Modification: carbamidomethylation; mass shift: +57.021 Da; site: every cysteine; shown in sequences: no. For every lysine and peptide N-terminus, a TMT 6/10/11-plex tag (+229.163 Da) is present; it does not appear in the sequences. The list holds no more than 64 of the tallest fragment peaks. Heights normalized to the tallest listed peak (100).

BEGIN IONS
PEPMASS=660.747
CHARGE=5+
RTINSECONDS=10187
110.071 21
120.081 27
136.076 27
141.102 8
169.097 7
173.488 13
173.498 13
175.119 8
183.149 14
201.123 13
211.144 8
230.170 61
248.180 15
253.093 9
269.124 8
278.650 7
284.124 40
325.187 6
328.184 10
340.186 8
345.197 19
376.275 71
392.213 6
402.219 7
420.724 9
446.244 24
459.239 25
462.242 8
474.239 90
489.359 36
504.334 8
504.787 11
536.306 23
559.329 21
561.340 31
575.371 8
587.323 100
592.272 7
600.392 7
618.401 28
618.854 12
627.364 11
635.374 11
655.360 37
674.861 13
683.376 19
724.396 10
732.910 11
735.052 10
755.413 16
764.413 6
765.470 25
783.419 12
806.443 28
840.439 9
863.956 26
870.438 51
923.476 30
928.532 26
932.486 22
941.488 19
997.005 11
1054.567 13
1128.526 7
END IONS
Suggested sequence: DELPADLNPLEHDFVEDKEVCK (confidence 99%)
Modifications: only the fixed ones
Elemental formula: C137[13C]12H234N31[15N]3O47S
Share of listed intensity explained: 67%
Bonds covered: 18 of 21
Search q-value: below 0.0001
Precursor neutral mass: 3298.699 Da
Peak annotations: 376.28 y1+ | 536.31 y2+ | 635.37 y3+ | 764.41 y4+ | 561.34 y5++ | 618.85 y6++ | 683.38 y7++ | 732.91 y8++ | 806.44 y9++ | 863.96 y10++ | 932.49 y11++ | 997.01 y12++ | 735.05 y14+++ | 345.20 b1+ | 474.24 b2+ | 587.32 b3+ | 755.41 b5+ | 870.44 b6+ | 674.86 y7-NH3++ | 724.40 y8-NH3++ | 923.48 y11-H2O++ | 446.24 a2+ | 559.33 a3+ | 141.10 int(PA-CO) | 169.10 int(PA) | 183.15 int(LP-CO) | 211.14 int(LP) | 253.09 int(HD) | 284.12 int(PAD) | 325.19 int(LNP) | 340.19 int(ELP) | 592.27 int(PLEHD) | 110.07 immonium H | 120.08 immonium F | 230.17 tag ion
Probably mixed in: GDGPVQGTIYFELK (3+), giving 402.22 b2+ | 459.24 b3+ | 489.36 y2+ | 618.40 y3+ | 655.36 b5+ | 765.47 y4+ | 783.42 b6+ | 840.44 b7+ | 928.53 y5+ | 941.49 b8+ | 1054.57 b9+

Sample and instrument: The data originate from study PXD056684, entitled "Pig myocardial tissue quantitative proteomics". The biological source of the sample is Sus scrofa domesticus. Recorded for this sample: strain: Large White; material: myocardial tissue. Protein cleavage by trypsin. Data were collected with HCD fragmentation on Orbitrap Fusion.